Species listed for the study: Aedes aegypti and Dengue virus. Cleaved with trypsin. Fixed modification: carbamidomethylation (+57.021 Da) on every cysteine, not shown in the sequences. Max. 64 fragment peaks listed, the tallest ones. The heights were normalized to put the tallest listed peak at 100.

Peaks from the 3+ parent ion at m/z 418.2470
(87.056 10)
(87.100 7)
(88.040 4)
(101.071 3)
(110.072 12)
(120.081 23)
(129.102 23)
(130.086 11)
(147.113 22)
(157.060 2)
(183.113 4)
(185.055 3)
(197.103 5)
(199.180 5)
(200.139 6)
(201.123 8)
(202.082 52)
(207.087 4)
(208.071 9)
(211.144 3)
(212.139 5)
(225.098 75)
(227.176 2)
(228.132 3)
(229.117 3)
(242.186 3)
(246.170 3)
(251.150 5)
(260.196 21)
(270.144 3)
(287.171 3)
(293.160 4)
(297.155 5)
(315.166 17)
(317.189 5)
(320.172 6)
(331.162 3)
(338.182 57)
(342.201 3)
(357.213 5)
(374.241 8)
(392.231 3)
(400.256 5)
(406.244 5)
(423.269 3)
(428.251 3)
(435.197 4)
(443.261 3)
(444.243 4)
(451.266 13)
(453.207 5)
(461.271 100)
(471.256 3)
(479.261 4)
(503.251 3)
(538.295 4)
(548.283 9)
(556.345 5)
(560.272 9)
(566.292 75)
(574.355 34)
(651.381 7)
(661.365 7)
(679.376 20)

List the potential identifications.
SHLLDLLSNIK (confidence 99%)

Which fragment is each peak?
- immonium N, 87.056
- immonium D, 88.040
- immonium H, 110.072
- y1-18, 129.102
- y1-17, 130.086
- y1, 147.113
- internal-LS-18, 183.113
- a2, 197.103
- internal-LL-28, 199.180
- internal-NI-28, 200.139
- internal-LS, 201.123
- internal-SN, 202.082
- b2-18, 207.087
- b2, 225.098
- internal-LL, 227.176
- internal-NI, 228.132
- internal-LD, 229.117
- y2-18, 242.186
- internal-HL, 251.150
- y2, 260.196
- internal-LSN-18, 297.155
- internal-LSN, 315.166
- b3-18, 320.172
- b3, 338.182
- internal-LLD, 342.201
- y3-17, 357.213
- y3, 374.241
- a4, 423.269
- internal-LLSN, 428.251
- y4-18, 443.261
- y4-17, 444.243
- b4, 451.266
- y4, 461.271
- internal-HLLD, 479.261
- a5, 538.295
- b5-18, 548.283
- y5-18, 556.345
- b5, 566.292
- y5, 574.355
- a6, 651.381
- b6-18, 661.365
- b6, 679.376

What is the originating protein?
RNA helicase (5564860, A0A1S4F806, Aedes aegypti), residues 538 to 548; number of other genes with the same peptide: 3.

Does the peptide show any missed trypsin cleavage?
None were missed.

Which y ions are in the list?
y1, y2, y3, y4 and y5.

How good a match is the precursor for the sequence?
A theoretical m/z of 418.2468 puts the error at +0.4 ppm.